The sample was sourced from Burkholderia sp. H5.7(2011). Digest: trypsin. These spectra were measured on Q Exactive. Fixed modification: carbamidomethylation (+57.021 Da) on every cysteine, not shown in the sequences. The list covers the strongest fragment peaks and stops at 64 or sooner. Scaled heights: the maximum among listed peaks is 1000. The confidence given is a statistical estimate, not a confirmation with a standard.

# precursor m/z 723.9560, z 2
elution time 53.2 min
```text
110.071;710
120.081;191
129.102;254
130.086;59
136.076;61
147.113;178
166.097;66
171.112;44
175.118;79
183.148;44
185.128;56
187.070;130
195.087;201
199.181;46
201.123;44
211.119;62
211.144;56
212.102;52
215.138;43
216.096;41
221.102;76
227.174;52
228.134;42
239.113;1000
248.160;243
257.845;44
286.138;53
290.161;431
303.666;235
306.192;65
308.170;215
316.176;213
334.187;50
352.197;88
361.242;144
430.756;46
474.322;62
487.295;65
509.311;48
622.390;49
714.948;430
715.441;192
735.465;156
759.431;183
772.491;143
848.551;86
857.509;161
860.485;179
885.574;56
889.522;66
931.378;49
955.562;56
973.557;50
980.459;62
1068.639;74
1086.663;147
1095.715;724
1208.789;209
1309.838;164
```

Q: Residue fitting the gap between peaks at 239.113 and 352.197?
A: The distance between the peaks is 113.084, which fits the residue mass of leucine or isoleucine (L/I), 113.084.

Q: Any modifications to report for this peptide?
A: No modifications to list.

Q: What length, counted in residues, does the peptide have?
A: Its length is 13 residues.

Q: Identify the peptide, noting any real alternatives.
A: HTLPILANLLITK
Chance of being right: 0.99

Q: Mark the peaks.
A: 110.071 = imm. H | 129.102 = y1-H2O | 130.086 = y1-NH3 | 147.113 = y1 | 183.148 = internal-LP-CO | 185.128 = internal-LA | 199.181 = internal-IL-CO | 211.119 = a2 | 211.144 = internal-LP | 215.138 = internal-TL | 221.102 = b2-H2O | 227.174 = internal-IL | 228.134 = internal-NL | 239.113 = b2 | 248.160 = y2 | 334.187 = b3-H2O | 352.197 = b3 | 361.242 = y3 | 430.756 = b8^2 | 474.322 = y4 | 487.295 = b9^2 | 622.390 = internal-PILANL | 714.948 = precursor-H2O^2 | 715.441 = precursor-NH3^2 | 772.491 = y7 | 860.485 = b8 | 885.574 = y8 | 955.562 = b9-H2O | 1068.639 = b10-H2O | 1086.663 = b10 | 1095.715 = y10 | 1208.789 = y11 | 1309.838 = y12